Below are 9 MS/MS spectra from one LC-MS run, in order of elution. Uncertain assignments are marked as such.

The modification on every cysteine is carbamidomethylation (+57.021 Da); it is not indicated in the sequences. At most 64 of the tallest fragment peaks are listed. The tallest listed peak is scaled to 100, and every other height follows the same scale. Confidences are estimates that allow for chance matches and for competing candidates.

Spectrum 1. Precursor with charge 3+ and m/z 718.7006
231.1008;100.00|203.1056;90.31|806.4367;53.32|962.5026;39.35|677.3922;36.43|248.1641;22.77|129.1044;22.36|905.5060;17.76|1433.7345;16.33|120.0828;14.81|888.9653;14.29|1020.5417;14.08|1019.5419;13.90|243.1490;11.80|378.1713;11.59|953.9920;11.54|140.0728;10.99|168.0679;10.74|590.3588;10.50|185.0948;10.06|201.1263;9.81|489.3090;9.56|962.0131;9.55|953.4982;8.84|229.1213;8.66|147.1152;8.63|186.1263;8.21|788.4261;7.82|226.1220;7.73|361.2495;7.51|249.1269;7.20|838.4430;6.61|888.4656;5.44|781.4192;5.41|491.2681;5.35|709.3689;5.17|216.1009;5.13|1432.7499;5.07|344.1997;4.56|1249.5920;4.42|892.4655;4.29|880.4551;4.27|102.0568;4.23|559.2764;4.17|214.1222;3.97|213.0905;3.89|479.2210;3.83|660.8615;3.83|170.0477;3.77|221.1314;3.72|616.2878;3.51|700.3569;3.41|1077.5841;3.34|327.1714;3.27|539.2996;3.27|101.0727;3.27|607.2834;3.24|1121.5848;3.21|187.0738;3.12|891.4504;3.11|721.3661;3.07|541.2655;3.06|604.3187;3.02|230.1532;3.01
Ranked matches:
1. TEFTNKPNTTN(deam)VESTGAITK - strong, 95%
What each peak is: 231.1008: b2; 203.1056: a2; 806.4367: y8; 962.5026: y18^2; 677.3922: y7; 248.1641: y2; 129.1044: y1-H2O; 905.5060: y9; 1433.7345: y14; 120.0828: imm(F); 888.9653: y17^2; 1020.5417: y10; 243.1490: internal NK; 378.1713: b3; 953.9920: y18-NH3^2; 590.3588: y6; 201.1263: internal VE-CO; 489.3090: y5; 953.4982: y18-H2O^2; 229.1213: internal VE; 147.1152: y1; 788.4261: y8-H2O; 361.2495: y3; 249.1269: internal FT; 838.4430: y16^2; 781.4192: y15^2; 491.2681: internal FTNK; 216.1009: internal TN; 344.1997: internal TNK; 1249.5920: b11; 880.4551: y17-NH3^2; 102.0568: imm(E); 213.0905: b2-H2O; 479.2210: b4; 221.1314: internal FT-CO; 616.2878: b11-H2O^2; 1121.5848: y11; 721.3661: b6; 230.1532: y2-H2O

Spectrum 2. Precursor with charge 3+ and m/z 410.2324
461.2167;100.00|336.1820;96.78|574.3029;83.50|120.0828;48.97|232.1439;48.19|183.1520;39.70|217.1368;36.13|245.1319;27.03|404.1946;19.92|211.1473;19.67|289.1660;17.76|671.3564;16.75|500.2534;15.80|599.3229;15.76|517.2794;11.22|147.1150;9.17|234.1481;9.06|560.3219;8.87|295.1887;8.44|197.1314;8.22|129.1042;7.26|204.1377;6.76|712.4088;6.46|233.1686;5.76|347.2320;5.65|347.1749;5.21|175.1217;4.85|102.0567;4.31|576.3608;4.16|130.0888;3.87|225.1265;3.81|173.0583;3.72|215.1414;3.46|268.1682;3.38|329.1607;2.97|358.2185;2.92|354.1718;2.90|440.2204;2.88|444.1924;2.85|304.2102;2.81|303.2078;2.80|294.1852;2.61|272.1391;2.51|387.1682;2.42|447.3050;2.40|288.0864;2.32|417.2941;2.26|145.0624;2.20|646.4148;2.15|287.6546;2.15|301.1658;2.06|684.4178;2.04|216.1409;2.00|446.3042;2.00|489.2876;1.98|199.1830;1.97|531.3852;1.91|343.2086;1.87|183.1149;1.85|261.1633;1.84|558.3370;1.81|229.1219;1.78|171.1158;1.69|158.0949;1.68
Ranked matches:
1. LRDDVLLN(deam)NR - strong, 90%
What each peak is: 404.1946: y3; 289.1660: y2; 500.2534: b4; 599.3229: b5; 517.2794: y4; 712.4088: b6; 175.1217: y1; 272.1391: y2-NH3; 387.1682: y3-NH3; 684.4178: a6; 158.0949: y1-NH3

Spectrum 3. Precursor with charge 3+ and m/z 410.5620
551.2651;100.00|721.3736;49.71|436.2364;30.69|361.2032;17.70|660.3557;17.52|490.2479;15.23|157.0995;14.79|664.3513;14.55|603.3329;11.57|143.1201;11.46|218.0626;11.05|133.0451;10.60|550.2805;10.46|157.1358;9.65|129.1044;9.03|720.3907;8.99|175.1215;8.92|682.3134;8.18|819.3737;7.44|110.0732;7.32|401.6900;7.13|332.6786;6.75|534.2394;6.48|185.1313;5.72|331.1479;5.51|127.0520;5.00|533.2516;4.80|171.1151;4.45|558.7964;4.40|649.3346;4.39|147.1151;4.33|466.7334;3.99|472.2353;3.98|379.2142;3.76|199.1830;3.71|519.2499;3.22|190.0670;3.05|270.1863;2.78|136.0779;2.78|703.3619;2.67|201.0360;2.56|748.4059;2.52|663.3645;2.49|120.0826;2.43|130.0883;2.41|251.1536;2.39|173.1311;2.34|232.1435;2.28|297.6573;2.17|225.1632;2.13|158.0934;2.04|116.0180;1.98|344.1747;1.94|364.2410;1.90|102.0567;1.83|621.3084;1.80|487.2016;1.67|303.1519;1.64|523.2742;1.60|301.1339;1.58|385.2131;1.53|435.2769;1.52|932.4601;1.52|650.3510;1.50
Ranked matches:
1. IALIHYADGEK - strong, 90%
What each peak is: 550.2805: y10-NH3^2; 157.1358: a2; 129.1044: y1-H2O; 682.3134: y6; 819.3737: y7; 110.0732: imm(H); 185.1313: b2; 558.7964: y10^2; 147.1151: y1; 466.7334: y8^2; 519.2499: y5; 136.0779: imm(Y); 130.0883: y1-NH3; 102.0567: imm(E); 523.2742: y9^2; 932.4601: y8

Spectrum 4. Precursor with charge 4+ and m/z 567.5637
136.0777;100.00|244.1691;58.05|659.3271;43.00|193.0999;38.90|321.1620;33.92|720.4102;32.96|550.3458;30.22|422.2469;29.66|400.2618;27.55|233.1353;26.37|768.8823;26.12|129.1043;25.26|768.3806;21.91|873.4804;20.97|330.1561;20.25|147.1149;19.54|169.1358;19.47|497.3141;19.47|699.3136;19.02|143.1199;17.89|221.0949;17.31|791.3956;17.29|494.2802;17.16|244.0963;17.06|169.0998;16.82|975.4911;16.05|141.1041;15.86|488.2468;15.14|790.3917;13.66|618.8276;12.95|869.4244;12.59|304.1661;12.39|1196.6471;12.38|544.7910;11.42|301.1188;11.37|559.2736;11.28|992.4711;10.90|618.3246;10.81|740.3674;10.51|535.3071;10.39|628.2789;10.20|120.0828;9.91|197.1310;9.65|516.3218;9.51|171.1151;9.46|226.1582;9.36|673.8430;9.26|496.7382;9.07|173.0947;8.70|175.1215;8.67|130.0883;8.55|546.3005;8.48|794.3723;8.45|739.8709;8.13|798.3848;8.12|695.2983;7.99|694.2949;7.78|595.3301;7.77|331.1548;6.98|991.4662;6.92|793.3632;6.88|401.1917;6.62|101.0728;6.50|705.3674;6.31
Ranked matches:
1. KNPATM(ox)PAPVGEYSHVTIIPK selected as M+1 - weak, 60%
What each peak is: 136.0777: imm(Y); 244.1691: y2; 659.3271: b6; 321.1620: b6-H2O^2; 720.4102: y13^2; 422.2469: internal PAPVG; 129.1043: y1-H2O; 147.1149: y1; 494.2802: b5-H2O; 226.1582: y2-H2O; 130.0883: y1-NH3; 595.3301: b6-CH4SO

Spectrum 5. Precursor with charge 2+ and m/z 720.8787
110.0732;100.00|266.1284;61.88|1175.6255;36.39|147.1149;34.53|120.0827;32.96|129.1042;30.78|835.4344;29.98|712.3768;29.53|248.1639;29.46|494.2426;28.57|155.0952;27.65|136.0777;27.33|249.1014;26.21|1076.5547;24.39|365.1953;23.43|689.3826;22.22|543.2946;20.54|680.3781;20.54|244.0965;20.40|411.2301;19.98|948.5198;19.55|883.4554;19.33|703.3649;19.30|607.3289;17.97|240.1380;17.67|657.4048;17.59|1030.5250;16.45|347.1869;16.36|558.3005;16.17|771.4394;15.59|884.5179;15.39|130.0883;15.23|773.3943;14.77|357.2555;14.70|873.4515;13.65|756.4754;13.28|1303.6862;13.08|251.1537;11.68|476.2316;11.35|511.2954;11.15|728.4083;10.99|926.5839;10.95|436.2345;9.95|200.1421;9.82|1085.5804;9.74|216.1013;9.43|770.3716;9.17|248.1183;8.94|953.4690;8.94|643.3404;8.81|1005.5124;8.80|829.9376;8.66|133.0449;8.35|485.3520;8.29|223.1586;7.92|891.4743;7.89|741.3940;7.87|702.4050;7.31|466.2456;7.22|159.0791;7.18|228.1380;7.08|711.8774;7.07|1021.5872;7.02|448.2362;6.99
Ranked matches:
1. HQVANYGLFYTK - very strong, 99%
What each peak is: 110.0732: imm(H); 266.1284: b2; 1175.6255: y10; 147.1149: y1; 120.0827: imm(F); 129.1042: y1-H2O; 248.1639: y2; 136.0777: imm(Y); 249.1014: b2-NH3; 1076.5547: y9; 365.1953: b3; 411.2301: y3; 883.4554: b8; 1030.5250: b9; 347.1869: b3-H2O; 558.3005: y4; 130.0883: y1-NH3; 1303.6862: y11; 728.4083: y6; 436.2345: b4; 200.1421: internal QV-CO; 770.3716: b7; 248.1183: b2-H2O; 643.3404: y11-H2O^2; 1005.5124: y8; 891.4743: y7; 228.1380: internal QV; 711.8774: prec-H2O^2

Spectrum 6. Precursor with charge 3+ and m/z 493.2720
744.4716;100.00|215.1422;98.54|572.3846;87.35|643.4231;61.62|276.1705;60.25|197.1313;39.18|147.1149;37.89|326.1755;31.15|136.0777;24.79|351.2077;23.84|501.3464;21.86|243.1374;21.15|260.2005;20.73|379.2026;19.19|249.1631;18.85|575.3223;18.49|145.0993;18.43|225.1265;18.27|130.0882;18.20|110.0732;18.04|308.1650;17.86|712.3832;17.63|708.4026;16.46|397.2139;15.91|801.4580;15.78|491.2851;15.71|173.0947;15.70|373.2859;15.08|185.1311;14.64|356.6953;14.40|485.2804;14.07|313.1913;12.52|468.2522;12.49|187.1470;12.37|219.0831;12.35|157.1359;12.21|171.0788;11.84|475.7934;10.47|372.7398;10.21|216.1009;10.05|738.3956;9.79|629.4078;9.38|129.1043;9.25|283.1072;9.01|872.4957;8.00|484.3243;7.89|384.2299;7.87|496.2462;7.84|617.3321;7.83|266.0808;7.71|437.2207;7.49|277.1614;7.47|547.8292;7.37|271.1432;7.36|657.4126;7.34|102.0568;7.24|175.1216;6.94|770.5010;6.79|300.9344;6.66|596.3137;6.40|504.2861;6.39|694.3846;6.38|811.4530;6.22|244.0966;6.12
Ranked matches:
1. N(-nh3)NATLGLVHAIDTR - very weak, 35%
2. NN(-nh3)ATLGLVHAIDTR - very weak, 35%
The peaks do not settle the modification site.
What each peak is (top candidate): 276.1705: y2; 575.3223: y5; 110.0732: imm(H); 712.3832: y6; 491.2851: y9^2; 356.6953: y6^2; 283.1072: b3; 266.0808: b3-NH3; 547.8292: y10^2; 175.1216: y1; 504.2861: y4; 811.4530: y7

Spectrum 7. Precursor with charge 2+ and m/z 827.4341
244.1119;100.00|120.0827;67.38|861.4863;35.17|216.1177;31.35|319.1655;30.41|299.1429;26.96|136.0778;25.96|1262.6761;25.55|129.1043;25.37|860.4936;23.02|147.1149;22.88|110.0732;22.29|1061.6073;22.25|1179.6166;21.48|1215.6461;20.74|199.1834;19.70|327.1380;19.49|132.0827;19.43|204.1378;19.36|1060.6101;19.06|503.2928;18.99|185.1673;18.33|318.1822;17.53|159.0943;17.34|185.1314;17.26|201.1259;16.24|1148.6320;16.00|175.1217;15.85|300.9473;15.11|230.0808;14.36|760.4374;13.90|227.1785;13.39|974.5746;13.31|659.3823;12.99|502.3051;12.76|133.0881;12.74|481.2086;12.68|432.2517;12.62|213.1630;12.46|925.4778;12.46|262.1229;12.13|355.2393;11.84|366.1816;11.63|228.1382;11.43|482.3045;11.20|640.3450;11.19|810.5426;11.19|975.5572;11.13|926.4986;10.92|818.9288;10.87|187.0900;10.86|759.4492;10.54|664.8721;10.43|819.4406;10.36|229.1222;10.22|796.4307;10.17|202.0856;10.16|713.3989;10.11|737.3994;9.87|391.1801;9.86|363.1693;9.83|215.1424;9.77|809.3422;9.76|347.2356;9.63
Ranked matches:
1. GWFNSSITTGVAIN(deam)GK selected as M+1 - strong, 90%
What each peak is: 244.1119: b2; 120.0827: imm(F); 861.4863: y9; 216.1177: a2; 319.1655: y3; 1262.6761: y13; 129.1043: y1-H2O; 147.1149: y1; 1061.6073: y11; 204.1378: y2; 503.2928: y5; 159.0943: imm(W); 1148.6320: y12; 760.4374: y8; 974.5746: y10; 659.3823: y7; 432.2517: y4; 228.1382: internal GVA; 391.1801: b3

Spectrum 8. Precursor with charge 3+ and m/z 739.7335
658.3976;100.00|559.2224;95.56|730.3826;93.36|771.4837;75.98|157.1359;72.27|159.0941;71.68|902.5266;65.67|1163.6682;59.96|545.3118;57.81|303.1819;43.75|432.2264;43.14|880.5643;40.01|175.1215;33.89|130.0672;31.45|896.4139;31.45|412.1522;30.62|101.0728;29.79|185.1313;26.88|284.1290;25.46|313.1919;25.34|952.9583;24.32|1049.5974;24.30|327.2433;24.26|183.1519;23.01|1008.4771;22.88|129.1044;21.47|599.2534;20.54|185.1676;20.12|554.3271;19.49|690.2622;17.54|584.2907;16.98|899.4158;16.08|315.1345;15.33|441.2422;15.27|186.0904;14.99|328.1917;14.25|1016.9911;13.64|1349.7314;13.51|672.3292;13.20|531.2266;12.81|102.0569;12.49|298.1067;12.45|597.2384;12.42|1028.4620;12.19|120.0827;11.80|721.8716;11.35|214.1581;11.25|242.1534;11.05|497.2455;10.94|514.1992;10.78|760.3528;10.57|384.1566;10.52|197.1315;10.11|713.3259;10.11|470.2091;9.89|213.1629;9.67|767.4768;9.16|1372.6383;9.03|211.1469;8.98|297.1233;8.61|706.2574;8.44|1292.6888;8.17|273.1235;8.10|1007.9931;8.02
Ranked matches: unassigned

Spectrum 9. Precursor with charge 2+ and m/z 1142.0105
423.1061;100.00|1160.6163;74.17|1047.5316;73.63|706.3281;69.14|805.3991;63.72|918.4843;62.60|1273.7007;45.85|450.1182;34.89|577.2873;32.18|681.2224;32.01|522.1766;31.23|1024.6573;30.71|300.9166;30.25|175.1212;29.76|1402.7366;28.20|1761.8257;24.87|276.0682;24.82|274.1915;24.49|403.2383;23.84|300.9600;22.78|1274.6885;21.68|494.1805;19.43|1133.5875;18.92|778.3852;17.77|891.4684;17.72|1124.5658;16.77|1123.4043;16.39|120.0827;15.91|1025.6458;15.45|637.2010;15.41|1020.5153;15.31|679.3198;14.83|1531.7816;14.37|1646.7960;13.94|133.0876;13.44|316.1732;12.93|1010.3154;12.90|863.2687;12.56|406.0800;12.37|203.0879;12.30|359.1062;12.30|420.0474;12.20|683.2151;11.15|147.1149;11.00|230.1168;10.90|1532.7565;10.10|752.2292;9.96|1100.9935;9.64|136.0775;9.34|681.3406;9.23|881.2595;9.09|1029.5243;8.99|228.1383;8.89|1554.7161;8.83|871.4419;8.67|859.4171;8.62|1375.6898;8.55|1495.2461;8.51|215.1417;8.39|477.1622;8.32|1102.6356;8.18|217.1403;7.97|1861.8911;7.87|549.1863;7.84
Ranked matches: unassigned

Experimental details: Experimental condition: material: bacterial cells; medium: meat simulation medium; time: exponential growth phase. The peptides result from digestion with trypsin. Fragmentation by HCD; spectra measured on Q Exactive HF-X.